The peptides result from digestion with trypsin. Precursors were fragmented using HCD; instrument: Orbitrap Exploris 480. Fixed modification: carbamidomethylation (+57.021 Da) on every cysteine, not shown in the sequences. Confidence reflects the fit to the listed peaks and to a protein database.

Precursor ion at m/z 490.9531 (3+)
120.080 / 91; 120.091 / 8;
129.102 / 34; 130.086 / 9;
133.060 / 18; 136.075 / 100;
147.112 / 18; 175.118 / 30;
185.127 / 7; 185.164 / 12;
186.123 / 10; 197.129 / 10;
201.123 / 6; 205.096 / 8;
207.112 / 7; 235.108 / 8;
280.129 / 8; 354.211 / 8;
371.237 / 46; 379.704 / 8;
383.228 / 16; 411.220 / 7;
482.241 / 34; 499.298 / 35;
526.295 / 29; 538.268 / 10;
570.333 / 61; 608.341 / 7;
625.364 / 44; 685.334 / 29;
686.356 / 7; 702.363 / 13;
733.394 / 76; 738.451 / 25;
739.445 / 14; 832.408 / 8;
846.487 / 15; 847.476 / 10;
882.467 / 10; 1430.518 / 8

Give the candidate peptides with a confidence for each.
KNPSVVIYAQPVR
P(correct): 0.99

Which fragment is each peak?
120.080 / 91 [unassigned]; 120.091 / 8 [unassigned];
129.102 / 34 [unassigned]; 130.086 / 9 [unassigned];
133.060 / 18 [unassigned]; 136.075 / 100 [immonium Y];
147.112 / 18 [unassigned]; 175.118 / 30 [y1];
185.127 / 7 [unassigned]; 185.164 / 12 [unassigned];
186.123 / 10 [y3++]; 197.129 / 10 [internal-PV];
201.123 / 6 [unassigned]; 205.096 / 8 [unassigned];
207.112 / 7 [internal-YA-CO]; 235.108 / 8 [internal-YA];
280.129 / 8 [unassigned]; 354.211 / 8 [y3-NH3];
371.237 / 46 [y3]; 379.704 / 8 [unassigned];
383.228 / 16 [internal-PSVV]; 411.220 / 7 [unassigned];
482.241 / 34 [unassigned]; 499.298 / 35 [y4];
526.295 / 29 [b5]; 538.268 / 10 [unassigned];
570.333 / 61 [y5]; 608.341 / 7 [b6-NH3];
625.364 / 44 [b6]; 685.334 / 29 [unassigned];
686.356 / 7 [unassigned]; 702.363 / 13 [unassigned];
733.394 / 76 [y6]; 738.451 / 25 [b7];
739.445 / 14 [unassigned]; 832.408 / 8 [unassigned];
846.487 / 15 [y7]; 847.476 / 10 [unassigned];
882.467 / 10 [unassigned]; 1430.518 / 8 [unassigned]

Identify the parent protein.
Large ribosomal subunit protein mL43 (mrpl-34, O02220), residues 76 to 88.